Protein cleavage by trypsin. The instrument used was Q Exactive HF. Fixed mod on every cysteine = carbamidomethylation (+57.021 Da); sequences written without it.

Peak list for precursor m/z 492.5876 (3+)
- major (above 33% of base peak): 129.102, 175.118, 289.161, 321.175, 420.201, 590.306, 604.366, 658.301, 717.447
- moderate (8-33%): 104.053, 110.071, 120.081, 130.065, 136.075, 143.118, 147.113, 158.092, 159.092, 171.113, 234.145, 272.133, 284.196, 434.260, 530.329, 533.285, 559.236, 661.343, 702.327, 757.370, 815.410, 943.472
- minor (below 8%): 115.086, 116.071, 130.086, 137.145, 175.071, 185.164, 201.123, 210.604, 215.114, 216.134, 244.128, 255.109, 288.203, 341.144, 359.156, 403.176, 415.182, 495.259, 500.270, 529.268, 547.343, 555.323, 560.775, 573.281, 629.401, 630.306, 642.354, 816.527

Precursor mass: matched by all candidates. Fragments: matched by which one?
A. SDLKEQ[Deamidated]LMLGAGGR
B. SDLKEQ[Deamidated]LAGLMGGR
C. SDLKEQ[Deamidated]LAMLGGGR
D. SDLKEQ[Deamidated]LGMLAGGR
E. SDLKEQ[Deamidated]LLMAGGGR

B, that is, SDLKEQ[Deamidated]LAGLMGGR. Match counts for b and y ions: 6 for A, 11 for B, 7 for C, 6 for D and 6 for E.

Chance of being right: 90%
Interpreted peaks: imm. M = 104.053, int. GL-CO = 143.118, y1-NH3+ = 158.092, int. GL = 171.113, a2+ = 175.071, y1+ = 175.118, y4++ = 210.604, y2-NH3+ = 215.114, y3-NH3+ = 272.133, y3+ = 289.161, y4-NH3+ = 403.176, y4+ = 420.201, int. LKEQ[Deamidated] = 500.270, y5+ = 533.285, b5+ = 573.281, y6+ = 590.306, y7+ = 661.343, b6+ = 702.327, b7+ = 815.410, b9+ = 943.472